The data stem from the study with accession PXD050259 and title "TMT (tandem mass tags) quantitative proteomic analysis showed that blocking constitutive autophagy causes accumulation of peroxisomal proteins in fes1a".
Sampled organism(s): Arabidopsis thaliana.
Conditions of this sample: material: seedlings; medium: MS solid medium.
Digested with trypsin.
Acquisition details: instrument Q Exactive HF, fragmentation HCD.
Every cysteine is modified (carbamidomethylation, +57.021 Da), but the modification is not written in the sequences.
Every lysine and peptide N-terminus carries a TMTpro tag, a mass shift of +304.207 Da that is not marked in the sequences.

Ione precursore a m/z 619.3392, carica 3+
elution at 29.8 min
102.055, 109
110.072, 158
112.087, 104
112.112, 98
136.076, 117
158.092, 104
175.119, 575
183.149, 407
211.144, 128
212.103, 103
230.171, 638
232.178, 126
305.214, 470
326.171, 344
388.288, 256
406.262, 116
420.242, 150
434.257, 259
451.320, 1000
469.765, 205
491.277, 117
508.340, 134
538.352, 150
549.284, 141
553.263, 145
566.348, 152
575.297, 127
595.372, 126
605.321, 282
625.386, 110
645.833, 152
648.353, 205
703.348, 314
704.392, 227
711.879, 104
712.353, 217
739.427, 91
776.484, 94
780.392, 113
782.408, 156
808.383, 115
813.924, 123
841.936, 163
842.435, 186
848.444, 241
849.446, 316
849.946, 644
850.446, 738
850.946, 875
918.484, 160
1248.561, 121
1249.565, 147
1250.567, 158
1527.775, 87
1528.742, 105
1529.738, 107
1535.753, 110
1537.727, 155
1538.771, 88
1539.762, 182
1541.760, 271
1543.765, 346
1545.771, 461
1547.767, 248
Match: EGNVVDRTDDK (prob. 99%)
Chemical formula: C65[13C]14H132N18[15N]4O28
Theoretical neutral mass: 1854.9933 Da
Error: +1.4 ppm
Cleavages seen: 7 of 10
Measured neutral mass: 1854.996 Da
Annotation:
451.320	y1
566.348	y2
469.765	y5^2
711.879	y10^2
434.257	b1
491.277	b2
605.321	b3
704.392	b4
918.484	b6
645.833	b9^2
703.348	b10^2
406.262	a1
102.055	Imm-E
112.087	Imm-R-NH3
305.214	whole tag